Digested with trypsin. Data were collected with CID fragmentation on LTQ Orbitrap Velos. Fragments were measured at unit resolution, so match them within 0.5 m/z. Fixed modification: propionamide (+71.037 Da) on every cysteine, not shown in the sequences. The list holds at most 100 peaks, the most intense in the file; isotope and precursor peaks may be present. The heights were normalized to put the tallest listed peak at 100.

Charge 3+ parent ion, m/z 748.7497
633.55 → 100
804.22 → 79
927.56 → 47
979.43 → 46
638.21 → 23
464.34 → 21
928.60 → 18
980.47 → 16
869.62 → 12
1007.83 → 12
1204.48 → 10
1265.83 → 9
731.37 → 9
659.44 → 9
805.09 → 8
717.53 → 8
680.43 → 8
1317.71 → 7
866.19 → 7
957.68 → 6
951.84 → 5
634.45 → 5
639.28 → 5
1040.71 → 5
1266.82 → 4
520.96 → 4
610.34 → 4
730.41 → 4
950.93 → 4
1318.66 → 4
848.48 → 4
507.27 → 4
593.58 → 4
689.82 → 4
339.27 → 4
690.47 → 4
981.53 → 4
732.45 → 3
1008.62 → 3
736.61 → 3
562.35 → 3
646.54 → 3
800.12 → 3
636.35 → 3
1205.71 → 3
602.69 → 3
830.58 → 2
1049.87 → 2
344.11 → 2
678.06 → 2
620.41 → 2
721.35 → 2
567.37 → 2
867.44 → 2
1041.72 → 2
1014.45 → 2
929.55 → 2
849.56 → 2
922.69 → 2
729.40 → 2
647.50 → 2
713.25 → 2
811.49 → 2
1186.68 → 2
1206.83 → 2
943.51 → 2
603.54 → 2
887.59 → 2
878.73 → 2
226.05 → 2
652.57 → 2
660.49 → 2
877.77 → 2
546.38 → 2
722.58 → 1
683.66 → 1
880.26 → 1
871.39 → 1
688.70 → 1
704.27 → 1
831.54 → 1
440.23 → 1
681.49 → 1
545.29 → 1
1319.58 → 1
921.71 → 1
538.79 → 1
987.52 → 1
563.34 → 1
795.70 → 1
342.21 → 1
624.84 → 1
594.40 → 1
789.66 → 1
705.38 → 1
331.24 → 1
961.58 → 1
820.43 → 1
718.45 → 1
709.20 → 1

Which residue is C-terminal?
K, that is, lysine.

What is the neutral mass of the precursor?
Multiplying (m/z − 1.00728) by 3 gives a neutral mass of 2243.227 Da.

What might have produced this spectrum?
{"VMLYMPMIPQLPIAMLAIAK": "99%"}

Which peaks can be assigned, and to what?
m/z 646.54: y6
m/z 830.58: y8
m/z 927.56: y9
m/z 464.34: y9++
m/z 520.96: y10++
m/z 1265.83: y12
m/z 633.55: y12++
m/z 689.82: y13++
m/z 804.22: y15++
m/z 869.62: y16++
m/z 950.93: y17++
m/z 1007.83: y18++
m/z 344.11: b3
m/z 507.27: b4
m/z 638.21: b5
m/z 979.43: b8
m/z 1204.48: b10
m/z 602.69: b10++
m/z 1317.71: b11
m/z 659.44: b11++
m/z 800.12: b14++
m/z 957.68: b17++
m/z 620.41: b5-H2O
m/z 848.48: b7-H2O
m/z 610.34: a5
m/z 639.28: b5 isotope
m/z 831.54: y8 isotope
m/z 849.56: b7-H2O isotope
m/z 928.60: y9 isotope
m/z 980.47: b8 isotope
m/z 1266.82: y12 isotope
m/z 1318.66: b11 isotope

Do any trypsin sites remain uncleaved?
It has none.

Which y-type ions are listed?
y6, y8, y9, y10, y12, y13, y15, y16, y17 and y18.

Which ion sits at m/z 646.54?
Ion y6 is the peak at m/z 646.54: the last 6 residues (MLAIAK), charge 1+.